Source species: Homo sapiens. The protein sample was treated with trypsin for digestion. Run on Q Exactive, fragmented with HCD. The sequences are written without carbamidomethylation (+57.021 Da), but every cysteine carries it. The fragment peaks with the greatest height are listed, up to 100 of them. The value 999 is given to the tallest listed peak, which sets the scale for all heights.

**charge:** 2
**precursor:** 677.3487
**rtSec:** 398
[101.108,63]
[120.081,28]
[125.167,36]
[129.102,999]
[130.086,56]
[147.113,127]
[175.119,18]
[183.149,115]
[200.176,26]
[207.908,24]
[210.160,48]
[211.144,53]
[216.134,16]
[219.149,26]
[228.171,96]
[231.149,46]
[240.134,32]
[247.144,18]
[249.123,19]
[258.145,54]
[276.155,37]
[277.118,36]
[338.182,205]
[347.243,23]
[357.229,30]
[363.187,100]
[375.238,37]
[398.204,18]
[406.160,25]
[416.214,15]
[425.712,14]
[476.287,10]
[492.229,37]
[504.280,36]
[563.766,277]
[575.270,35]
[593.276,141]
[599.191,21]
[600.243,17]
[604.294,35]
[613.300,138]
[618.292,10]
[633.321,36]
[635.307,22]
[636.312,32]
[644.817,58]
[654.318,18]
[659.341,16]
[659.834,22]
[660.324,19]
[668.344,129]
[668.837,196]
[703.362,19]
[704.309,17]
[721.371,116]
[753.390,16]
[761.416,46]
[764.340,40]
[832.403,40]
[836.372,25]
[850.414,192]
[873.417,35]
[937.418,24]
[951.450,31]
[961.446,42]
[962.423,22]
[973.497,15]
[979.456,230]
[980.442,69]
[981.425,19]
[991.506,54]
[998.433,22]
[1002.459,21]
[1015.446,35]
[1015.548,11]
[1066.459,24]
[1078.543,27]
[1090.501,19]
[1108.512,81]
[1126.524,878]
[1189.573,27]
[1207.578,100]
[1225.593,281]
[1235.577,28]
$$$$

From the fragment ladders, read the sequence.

From precursor m/z 677.3487 and charge 2+, the neutral mass comes to 1352.683 Da.

y series, C-terminal end first, starting from the mass of water plus a proton (19.018):
y1 147.113: +128.095 = K
y2 276.155: +129.042 = E
y3 363.187: +87.032 = S
y4 492.229: +129.042 = E
y5 593.276: +101.047 = T
y6 721.371: +128.095 = K
y7 850.414: +129.043 = E
y8 979.456: +129.042 = E
y9 1126.524: +147.068 = F
y10 1225.593: +99.069 = V
Interval from the last y ion to the full peptide (MH+): 128.10 = K

The b series goes from the N-terminus, and its starting value is a proton (1.007):
b2 228.171: +227.164 = a gap that may be K + V (this step gives no order)
b3 375.238: +147.067 = F
b4 504.280: +129.042 = E
b5 633.321: +129.041 = E
b6 761.416: +128.095 = K
b8 991.506: +230.090 = a gap that may be E + T, or M + V (this step gives no order)
b9 1078.543: +87.037 = S
b10 1207.578: +129.035 = E
Spacing between the final b ion and MH+ minus water: 128.10 = K

With a calculated mass of 1352.682 Da, KVFEEKTESEK is the matched peptide.

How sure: 99%
Annotation:
a1 101.11
Imm-F 120.08
y1-H2O 129.10
y1-NH3 130.09
y1 147.11
a2 200.18
b2-H2O 210.16
b2-NH3 211.14
internal VF-CO 219.15
b2 228.17
internal VF 247.14
internal FE-CO 249.12
y2-H2O 258.15
y2 276.16
internal FE 277.12
a3 347.24
b3-H2O 357.23
y3 363.19
b3 375.24
internal FEE 406.16
y7++ 425.71
a4 476.29
y4 492.23
b4 504.28
y9++ 563.77
y5-H2O 575.27
y5 593.28
b10++ 604.29
y10++ 613.30
b5 633.32
parent-H2O++ 668.34
parent-NH3++ 668.84
y6-H2O 703.36
y6 721.37
b6 761.42
y7-H2O 832.40
y7 850.41
y8-H2O 961.45
y8-NH3 962.42
b8-H2O 973.50
y8 979.46
b8 991.51
b9 1078.54
y9-H2O 1108.51
y9 1126.52
b10-H2O 1189.57
b10 1207.58
y10 1225.59